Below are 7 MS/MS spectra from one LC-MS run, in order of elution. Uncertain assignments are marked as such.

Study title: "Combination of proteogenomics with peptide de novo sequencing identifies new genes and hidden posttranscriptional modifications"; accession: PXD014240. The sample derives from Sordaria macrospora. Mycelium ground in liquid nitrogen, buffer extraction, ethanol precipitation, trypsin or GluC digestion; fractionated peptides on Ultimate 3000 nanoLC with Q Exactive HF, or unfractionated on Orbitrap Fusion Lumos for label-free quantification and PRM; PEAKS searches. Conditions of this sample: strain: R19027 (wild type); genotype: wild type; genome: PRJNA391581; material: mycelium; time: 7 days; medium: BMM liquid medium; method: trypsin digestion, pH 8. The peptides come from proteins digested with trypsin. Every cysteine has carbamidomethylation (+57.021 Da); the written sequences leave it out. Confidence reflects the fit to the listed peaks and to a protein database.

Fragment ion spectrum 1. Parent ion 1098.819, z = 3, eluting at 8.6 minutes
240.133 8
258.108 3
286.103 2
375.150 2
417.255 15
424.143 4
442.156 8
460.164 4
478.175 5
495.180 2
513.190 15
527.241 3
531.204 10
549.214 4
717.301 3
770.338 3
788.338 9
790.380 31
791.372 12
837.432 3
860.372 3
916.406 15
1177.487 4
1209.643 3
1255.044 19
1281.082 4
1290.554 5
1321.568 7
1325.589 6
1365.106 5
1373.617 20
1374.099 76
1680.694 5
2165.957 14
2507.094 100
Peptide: SSTSDAPAAPEDGKASAAGGSSAGSGSGADGGSGDGGKR
Match probability: 60%
Ions assigned:
240.133 8 int. APA
258.108 3 b3-H2O
286.103 2 ?
375.150 2 int. TSDA
417.255 15 y4
424.143 4 ?
442.156 8 ?
460.164 4 b5-H2O
478.175 5 b5
495.180 2 ?
513.190 15 ?
527.241 3 int. PEDGK
531.204 10 b6-H2O
549.214 4 b6
717.301 3 b8
770.338 3 b9-H2O
788.338 9 b9
790.380 31 y9
791.372 12 ?
837.432 3 ?
860.372 3 ?
916.406 15 ?
1177.487 4 ?
1209.643 3 ?
1255.044 19 ?
1281.082 4 ?
1290.554 5 ?
1321.568 7 y16
1325.589 6 ?
1365.106 5 y33-NH3++
1373.617 20 y33++
1374.099 76 ?
1680.694 5 y21
2165.957 14 y27
2507.094 100 y30

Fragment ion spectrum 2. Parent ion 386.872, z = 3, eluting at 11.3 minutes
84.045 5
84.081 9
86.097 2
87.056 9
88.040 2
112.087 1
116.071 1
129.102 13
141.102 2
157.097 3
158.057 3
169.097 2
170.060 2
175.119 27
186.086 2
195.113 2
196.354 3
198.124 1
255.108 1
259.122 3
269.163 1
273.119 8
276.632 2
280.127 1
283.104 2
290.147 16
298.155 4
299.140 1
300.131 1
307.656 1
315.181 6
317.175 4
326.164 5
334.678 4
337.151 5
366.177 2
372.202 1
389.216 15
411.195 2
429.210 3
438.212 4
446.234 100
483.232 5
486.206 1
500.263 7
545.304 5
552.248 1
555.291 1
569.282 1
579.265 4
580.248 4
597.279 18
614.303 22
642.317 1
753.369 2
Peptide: KWGQNVGVDR
Match probability: 99%
Intensity explained: 82%
Ions assigned:
84.045 5 Imm-Q-NH3
84.081 9 Imm-K-NH3
86.097 2 ?
87.056 9 Imm-N
88.040 2 Imm-D
112.087 1 Imm-R-NH3
116.071 1 ?
129.102 13 int. VG-CO
141.102 2 ?
157.097 3 int. VG
158.057 3 ?
169.097 2 ?
170.060 2 ?
175.119 27 y1
186.086 2 int. GQ
195.113 2 y3++
196.354 3 ?
198.124 1 ?
255.108 1 ?
259.122 3 ?
269.163 1 ?
273.119 8 y2-NH3
276.632 2 ?
280.127 1 ?
283.104 2 ?
290.147 16 y2
298.155 4 b2-NH3
299.140 1 b5-NH3++
300.131 1 int. GQN
307.656 1 b5++
315.181 6 b2
317.175 4 ?
326.164 5 ?
334.678 4 ?
337.151 5 ?
366.177 2 ?
372.202 1 b3
389.216 15 y3
411.195 2 ?
429.210 3 y4-NH3
438.212 4 ?
446.234 100 y4
483.232 5 b4-NH3
486.206 1 int. WGQN
500.263 7 b4
545.304 5 y5
552.248 1 ?
555.291 1 ?
569.282 1 ?
579.265 4 ?
580.248 4 ?
597.279 18 b5-NH3
614.303 22 b5
642.317 1 y6-NH3
753.369 2 b7-NH3

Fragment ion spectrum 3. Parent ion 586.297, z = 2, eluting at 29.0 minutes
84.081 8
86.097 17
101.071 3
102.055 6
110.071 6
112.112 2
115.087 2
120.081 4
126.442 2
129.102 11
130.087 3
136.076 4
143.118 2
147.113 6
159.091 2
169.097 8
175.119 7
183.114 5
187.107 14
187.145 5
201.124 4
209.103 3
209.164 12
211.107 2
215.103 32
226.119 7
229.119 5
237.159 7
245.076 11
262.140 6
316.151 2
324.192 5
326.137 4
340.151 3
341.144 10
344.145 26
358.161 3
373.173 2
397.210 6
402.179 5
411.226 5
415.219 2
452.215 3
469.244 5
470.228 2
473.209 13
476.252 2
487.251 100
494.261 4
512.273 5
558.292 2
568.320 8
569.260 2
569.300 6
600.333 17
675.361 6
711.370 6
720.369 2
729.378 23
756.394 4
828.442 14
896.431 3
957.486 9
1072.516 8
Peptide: VDEVEIPQDK
Match probability: 99%
Intensity explained: 71%
Ions assigned:
84.081 8 Imm-K-NH3
86.097 17 Imm-L/I
101.071 3 Imm-Q
102.055 6 Imm-E
110.071 6 ?
112.112 2 ?
115.087 2 ?
120.081 4 ?
126.442 2 ?
129.102 11 y1-H2O
130.087 3 y1-NH3
136.076 4 ?
143.118 2 ?
147.113 6 y1
159.091 2 ?
169.097 8 ?
175.119 7 ?
183.114 5 ?
187.107 14 a2
187.145 5 ?
201.124 4 int. EV-CO
209.103 3 ?
209.164 12 ?
211.107 2 int. EV-H2O
215.103 32 b2
226.119 7 int. PQ
229.119 5 int. EV
237.159 7 ?
245.076 11 int. DE
262.140 6 y2
316.151 2 a3
324.192 5 ?
326.137 4 b3-H2O
340.151 3 int. EVE-H2O
341.144 10 int. PQD
344.145 26 b3
358.161 3 int. EVE
373.173 2 y3-NH3
397.210 6 ?
402.179 5 ?
411.226 5 ?
415.219 2 ?
452.215 3 ?
469.244 5 y4-H2O
470.228 2 y4-NH3
473.209 13 ?
476.252 2 ?
487.251 100 y4
494.261 4 ?
512.273 5 ?
558.292 2 ?
568.320 8 ?
569.260 2 ?
569.300 6 ?
600.333 17 y5
675.361 6 ?
711.370 6 y6-H2O
720.369 2 ?
729.378 23 y6
756.394 4 ?
828.442 14 y7
896.431 3 ?
957.486 9 y8
1072.516 8 y9

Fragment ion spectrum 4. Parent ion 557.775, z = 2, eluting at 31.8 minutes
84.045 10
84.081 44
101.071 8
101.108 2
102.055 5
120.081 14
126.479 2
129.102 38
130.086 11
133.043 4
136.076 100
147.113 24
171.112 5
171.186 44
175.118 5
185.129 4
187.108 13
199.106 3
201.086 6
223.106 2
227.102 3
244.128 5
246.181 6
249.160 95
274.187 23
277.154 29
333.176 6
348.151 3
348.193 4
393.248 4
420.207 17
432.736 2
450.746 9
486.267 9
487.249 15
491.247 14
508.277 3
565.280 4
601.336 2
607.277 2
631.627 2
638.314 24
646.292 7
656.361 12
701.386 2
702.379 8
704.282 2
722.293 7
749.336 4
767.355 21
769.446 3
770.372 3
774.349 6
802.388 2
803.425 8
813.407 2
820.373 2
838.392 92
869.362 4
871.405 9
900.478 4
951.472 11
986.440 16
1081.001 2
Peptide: KDTFDDFVK
Match probability: 98%
Intensity explained: 25%
Ions assigned:
84.045 10 ?
84.081 44 Imm-K-NH3
101.071 8 ?
101.108 2 a1
102.055 5 ?
120.081 14 Imm-F
126.479 2 ?
129.102 38 y1-H2O
130.086 11 y1-NH3
133.043 4 ?
136.076 100 ?
147.113 24 y1
171.112 5 ?
171.186 44 ?
175.118 5 ?
185.129 4 ?
187.108 13 ?
199.106 3 ?
201.086 6 ?
223.106 2 ?
227.102 3 b2-NH3
244.128 5 b2
246.181 6 y2
249.160 95 ?
274.187 23 ?
277.154 29 ?
333.176 6 ?
348.151 3 ?
348.193 4 ?
393.248 4 y3
420.207 17 ?
432.736 2 ?
450.746 9 ?
486.267 9 ?
487.249 15 ?
491.247 14 y4-NH3
508.277 3 y4
565.280 4 ?
601.336 2 ?
607.277 2 b5
631.627 2 ?
638.314 24 ?
646.292 7 ?
656.361 12 ?
701.386 2 ?
702.379 8 ?
704.282 2 b6-H2O
722.293 7 b6
749.336 4 ?
767.355 21 ?
769.446 3 ?
770.372 3 y6
774.349 6 ?
802.388 2 ?
803.425 8 ?
813.407 2 ?
820.373 2 ?
838.392 92 ?
869.362 4 b7
871.405 9 y7
900.478 4 ?
951.472 11 ?
986.440 16 y8
1081.001 2 ?
Likely also present: YLAEFASGEK (2+), giving b2 277.154, y3 333.176, b3 348.193, y4 420.207, y6 638.314, y7 767.355, y8 838.392, y9 951.472

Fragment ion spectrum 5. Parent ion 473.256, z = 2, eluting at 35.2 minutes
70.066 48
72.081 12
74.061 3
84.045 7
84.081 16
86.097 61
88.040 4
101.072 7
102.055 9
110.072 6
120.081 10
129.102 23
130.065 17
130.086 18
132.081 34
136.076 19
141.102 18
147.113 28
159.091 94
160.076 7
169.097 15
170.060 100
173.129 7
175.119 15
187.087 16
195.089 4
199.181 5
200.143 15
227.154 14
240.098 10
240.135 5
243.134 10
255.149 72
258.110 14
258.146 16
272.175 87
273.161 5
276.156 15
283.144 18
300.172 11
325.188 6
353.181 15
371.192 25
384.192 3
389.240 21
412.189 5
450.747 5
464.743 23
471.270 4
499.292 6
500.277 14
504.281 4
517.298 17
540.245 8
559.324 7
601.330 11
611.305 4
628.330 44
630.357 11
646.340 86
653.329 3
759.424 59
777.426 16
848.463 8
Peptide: WIEQLEK
Match probability: 99%
Intensity explained: 56%
Ions assigned:
70.066 48 ?
72.081 12 ?
74.061 3 ?
84.045 7 Imm-E-H2O
84.081 16 Imm-K-NH3
86.097 61 Imm-L/I
88.040 4 ?
101.072 7 Imm-Q
102.055 9 Imm-E
110.072 6 ?
120.081 10 ?
129.102 23 y1-H2O
130.065 17 ?
130.086 18 y1-NH3
132.081 34 ?
136.076 19 ?
141.102 18 ?
147.113 28 y1
159.091 94 Imm-W
160.076 7 ?
169.097 15 ?
170.060 100 ?
173.129 7 ?
175.119 15 ?
187.087 16 ?
195.089 4 ?
199.181 5 ?
200.143 15 ?
227.154 14 ?
240.098 10 int. EQ-H2O
240.135 5 ?
243.134 10 int. IE
255.149 72 ?
258.110 14 int. EQ
258.146 16 y2-H2O
272.175 87 a2
273.161 5 ?
276.156 15 y2
283.144 18 ?
300.172 11 b2
325.188 6 ?
353.181 15 int. IEQ-H2O
371.192 25 int. IEQ
384.192 3 ?
389.240 21 y3
412.189 5 ?
450.747 5 ?
464.743 23 parent-NH3++
471.270 4 ?
499.292 6 y4-H2O
500.277 14 ?
504.281 4 ?
517.298 17 y4
540.245 8 b4-NH3
559.324 7 ?
601.330 11 ?
611.305 4 ?
628.330 44 y5-H2O
630.357 11 ?
646.340 86 y5
653.329 3 b5-NH3
759.424 59 y6
777.426 16 ?
848.463 8 ?

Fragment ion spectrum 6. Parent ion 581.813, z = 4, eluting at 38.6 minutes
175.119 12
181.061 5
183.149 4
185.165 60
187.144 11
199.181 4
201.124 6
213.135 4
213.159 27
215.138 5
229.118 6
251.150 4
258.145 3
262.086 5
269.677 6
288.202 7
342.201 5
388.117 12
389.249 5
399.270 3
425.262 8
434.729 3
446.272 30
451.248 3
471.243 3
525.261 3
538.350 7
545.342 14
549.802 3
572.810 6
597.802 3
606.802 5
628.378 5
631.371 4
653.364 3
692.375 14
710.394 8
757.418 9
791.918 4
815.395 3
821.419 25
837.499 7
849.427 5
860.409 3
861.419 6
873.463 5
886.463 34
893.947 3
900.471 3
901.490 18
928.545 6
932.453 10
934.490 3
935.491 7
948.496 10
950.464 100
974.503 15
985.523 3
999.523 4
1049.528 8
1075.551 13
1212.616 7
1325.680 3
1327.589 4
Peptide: KVVETGQSAVIHTTYGDIHIR
Match probability: 99%
Intensity explained: 22%
Ions assigned:
175.119 12 y1
181.061 5 ?
183.149 4 ?
185.165 60 ?
187.144 11 ?
199.181 4 ?
201.124 6 ?
213.135 4 y3++
213.159 27 ?
215.138 5 ?
229.118 6 ?
251.150 4 ?
258.145 3 int. SAV
262.086 5 ?
269.677 6 y4++
288.202 7 y2
342.201 5 ?
388.117 12 ?
389.249 5 ?
399.270 3 ?
425.262 8 y3
434.729 3 ?
446.272 30 ?
451.248 3 ?
471.243 3 ?
525.261 3 ?
538.350 7 y4
545.342 14 ?
549.802 3 ?
572.810 6 ?
597.802 3 y10-H2O++
606.802 5 y10++
628.378 5 ?
631.371 4 ?
653.364 3 y5
692.375 14 y6-H2O
710.394 8 y6
757.418 9 ?
791.918 4 y14++
815.395 3 ?
821.419 25 ?
837.499 7 ?
849.427 5 ?
860.409 3 ?
861.419 6 ?
873.463 5 y7
886.463 34 ?
893.947 3 b17++
900.471 3 b9
901.490 18 ?
928.545 6 ?
932.453 10 ?
934.490 3 ?
935.491 7 ?
948.496 10 ?
950.464 100 ?
974.503 15 y8
985.523 3 ?
999.523 4 y18++
1049.528 8 ?
1075.551 13 y9
1212.616 7 y10
1325.680 3 y11
1327.589 4 ?
Likely also present: LVEEM(+15.99)VGTIR (2+), giving b2 213.159, b3 342.201, y3 389.249, y4 446.272, b4 471.243, y5 545.342, y7 821.419, y8 950.464, y9 1049.528

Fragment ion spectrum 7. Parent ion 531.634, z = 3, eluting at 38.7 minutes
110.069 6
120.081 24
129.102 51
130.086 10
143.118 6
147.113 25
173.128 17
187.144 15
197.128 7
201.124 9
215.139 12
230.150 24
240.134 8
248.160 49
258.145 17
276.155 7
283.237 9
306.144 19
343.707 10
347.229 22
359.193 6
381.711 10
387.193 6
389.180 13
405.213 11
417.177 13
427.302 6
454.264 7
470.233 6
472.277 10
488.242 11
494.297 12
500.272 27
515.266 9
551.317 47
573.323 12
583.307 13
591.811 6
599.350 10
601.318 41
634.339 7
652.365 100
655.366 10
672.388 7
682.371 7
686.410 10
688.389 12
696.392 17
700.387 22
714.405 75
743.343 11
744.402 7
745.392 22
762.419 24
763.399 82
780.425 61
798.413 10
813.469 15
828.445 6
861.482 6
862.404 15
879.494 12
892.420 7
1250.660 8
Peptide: ITKEELVQTGFVTK
Match probability: 99%
Intensity explained: 78%
Ions assigned:
110.069 6 ?
120.081 24 Imm-F
129.102 51 y1-H2O
130.086 10 y1-NH3
143.118 6 ?
147.113 25 y1
173.128 17 int. VT-CO
187.144 15 a2
197.128 7 b2-H2O
201.124 9 int. VT
215.139 12 b2
230.150 24 y2-H2O
240.134 8 int. KE-H2O
248.160 49 y2
258.145 17 int. KE
276.155 7 ?
283.237 9 ?
306.144 19 int. TGF
343.707 10 ?
347.229 22 y3
359.193 6 int. TKE
381.711 10 y7-H2O++
387.193 6 ?
389.180 13 ?
405.213 11 int. TGFV
417.177 13 ?
427.302 6 ?
454.264 7 b4-H2O
470.233 6 ?
472.277 10 b4
488.242 11 ?
494.297 12 y4
500.272 27 int. KEEL
515.266 9 ?
551.317 47 y5
573.323 12 a5
583.307 13 b5-H2O
591.811 6 ?
599.350 10 ?
601.318 41 b5
634.339 7 ?
652.365 100 y6
655.366 10 ?
672.388 7 ?
682.371 7 ?
686.410 10 a6
688.389 12 ?
696.392 17 b6-H2O
700.387 22 ?
714.405 75 b6
743.343 11 ?
744.402 7 ?
745.392 22 ?
762.419 24 y7-H2O
763.399 82 y7-NH3
780.425 61 y7
798.413 10 ?
813.469 15 b7
828.445 6 ?
861.482 6 y8-H2O
862.404 15 ?
879.494 12 y8
892.420 7 ?
1250.660 8 y11